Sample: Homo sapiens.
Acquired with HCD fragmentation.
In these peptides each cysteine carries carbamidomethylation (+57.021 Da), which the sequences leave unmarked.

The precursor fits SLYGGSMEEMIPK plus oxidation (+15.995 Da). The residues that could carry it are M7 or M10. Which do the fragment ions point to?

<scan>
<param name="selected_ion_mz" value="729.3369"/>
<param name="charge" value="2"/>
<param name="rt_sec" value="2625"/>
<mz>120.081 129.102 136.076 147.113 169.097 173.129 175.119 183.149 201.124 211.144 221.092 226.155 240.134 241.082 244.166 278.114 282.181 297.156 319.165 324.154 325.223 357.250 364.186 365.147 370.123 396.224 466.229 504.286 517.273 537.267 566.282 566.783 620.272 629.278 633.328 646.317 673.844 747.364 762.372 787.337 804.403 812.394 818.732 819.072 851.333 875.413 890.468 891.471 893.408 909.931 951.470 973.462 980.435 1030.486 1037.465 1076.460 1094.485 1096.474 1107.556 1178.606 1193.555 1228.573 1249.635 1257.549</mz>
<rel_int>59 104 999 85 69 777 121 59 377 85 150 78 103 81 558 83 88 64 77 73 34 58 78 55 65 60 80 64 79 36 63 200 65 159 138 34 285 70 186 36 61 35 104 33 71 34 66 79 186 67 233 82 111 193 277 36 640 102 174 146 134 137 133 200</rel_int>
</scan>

Ion(s) y4 at 504.286, y5 at 633.328 and y6 at 762.372: match for M10, no match for M7. The modification sits at M10, so the peptide is SLYGGSMEEM(+15.99)IPK.

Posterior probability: 0.99
Peak assignments: 129.102 -> y1-H2O, 136.076 -> imm. Y, 147.113 -> y1, 173.129 -> a2, 183.149 -> int(IP-CO), 201.124 -> b2, 211.144 -> int(IP), 221.092 -> int(YG), 226.155 -> y2-H2O, 244.166 -> y2, 278.114 -> int(YGG), 357.250 -> y3, 364.186 -> b3, 365.147 -> int(YGGS), 504.286 -> y4, 620.272 -> y11-H2O²⁺, 629.278 -> y11²⁺, 633.328 -> y5, 762.372 -> y6, 893.408 -> y7, 973.462 -> y9-CH4SO, 980.435 -> y8, 1030.486 -> y10-CH4SO, 1037.465 -> y9, 1094.485 -> y10, 1193.555 -> y11-CH4SO, 1257.549 -> y11